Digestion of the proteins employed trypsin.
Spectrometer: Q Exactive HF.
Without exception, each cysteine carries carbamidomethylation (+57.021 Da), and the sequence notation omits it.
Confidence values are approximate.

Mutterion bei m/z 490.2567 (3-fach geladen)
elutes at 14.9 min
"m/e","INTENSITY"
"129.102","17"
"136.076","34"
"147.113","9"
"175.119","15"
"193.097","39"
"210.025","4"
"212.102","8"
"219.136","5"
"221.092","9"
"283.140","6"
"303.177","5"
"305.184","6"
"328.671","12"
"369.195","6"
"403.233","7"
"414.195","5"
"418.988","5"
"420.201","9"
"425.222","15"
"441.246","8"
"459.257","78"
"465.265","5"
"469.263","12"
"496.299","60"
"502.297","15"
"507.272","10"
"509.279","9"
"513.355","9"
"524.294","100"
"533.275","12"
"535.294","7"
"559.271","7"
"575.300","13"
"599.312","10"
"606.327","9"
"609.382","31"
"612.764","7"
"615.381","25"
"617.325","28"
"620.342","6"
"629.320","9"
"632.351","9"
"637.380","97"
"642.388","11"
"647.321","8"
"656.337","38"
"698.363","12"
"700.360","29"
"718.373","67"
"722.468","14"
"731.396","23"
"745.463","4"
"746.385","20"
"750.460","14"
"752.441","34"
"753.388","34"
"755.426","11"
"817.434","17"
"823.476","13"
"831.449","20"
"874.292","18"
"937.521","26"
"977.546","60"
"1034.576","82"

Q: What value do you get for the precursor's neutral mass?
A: Take the m/z, subtract 1.00728, multiply what remains by 3, and you get 1467.748 Da.

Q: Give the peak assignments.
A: 129.102 (y1-H2O), 136.076 (imm(Y)), 147.113 (y1), 193.097 (a2), 221.092 (b2), 283.140 (int(PNA)), 403.233 (y4), 420.201 (int(PNAH)), 469.263 (y9(2+)), 502.297 (y5), 509.279 (y10-NH3(2+)), 575.300 (y11(2+)), 615.381 (y6), 632.351 (int(PNAHLV)), 752.441 (y7), 823.476 (y8), 937.521 (y9), 1034.576 (y10)

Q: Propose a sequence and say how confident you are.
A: GYVDPNAHLVNAAK, probability 99%

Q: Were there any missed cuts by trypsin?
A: Missed sites: 0.